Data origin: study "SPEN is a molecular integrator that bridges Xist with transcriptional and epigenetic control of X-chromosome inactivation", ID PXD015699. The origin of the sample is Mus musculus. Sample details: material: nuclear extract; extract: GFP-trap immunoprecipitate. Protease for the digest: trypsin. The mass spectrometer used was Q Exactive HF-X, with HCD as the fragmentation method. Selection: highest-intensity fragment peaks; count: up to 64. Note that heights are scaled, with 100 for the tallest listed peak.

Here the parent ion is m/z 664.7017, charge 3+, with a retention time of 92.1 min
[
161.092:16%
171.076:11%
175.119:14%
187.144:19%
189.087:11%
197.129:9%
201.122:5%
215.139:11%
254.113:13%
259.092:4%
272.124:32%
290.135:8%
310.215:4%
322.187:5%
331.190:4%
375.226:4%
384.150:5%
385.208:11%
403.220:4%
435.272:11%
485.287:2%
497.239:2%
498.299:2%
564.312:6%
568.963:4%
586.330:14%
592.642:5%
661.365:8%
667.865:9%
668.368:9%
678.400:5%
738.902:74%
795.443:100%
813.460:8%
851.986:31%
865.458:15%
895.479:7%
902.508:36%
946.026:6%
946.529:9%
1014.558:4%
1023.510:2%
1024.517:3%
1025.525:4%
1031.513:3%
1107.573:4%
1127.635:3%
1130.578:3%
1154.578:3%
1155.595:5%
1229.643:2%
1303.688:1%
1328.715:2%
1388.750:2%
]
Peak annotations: 795.44: y14^2 | 738.90: y13^2 | 902.51: y16^2 | 272.12: b3-H2O | 851.99: y15^2 | 187.14: internal TI-CO | 161.09: a2 | 865.46: y7 | 175.12: y1 | 215.14: internal TI | 189.09: b2 | 435.27: y3 | 385.21: b4-H2O | 171.08: b2-H2O | 668.37: y11^2+i | 667.87: y11^2 | 946.53: y17^2+i | 197.13: internal TI-H2O | 290.14: b3 | 661.37: y5 | 564.31: y4 | 946.03: y17^2 | 322.19: y2 | 1014.56: b10 | 331.19: y5^2 | 403.22: b4 | 375.23: a4 | 1127.64: b11
ID: TSTILAAARELFGPELFR, probability 0.99
Chemical formula: C91H146N24O26 | Intensity explained: 81% | Cleavages seen: 13 of 17 | Protein: Replication factor C subunit 4 (Rfc4, Q99J62) | Species: Mus musculus | Measured neutral mass: 1991.083 Da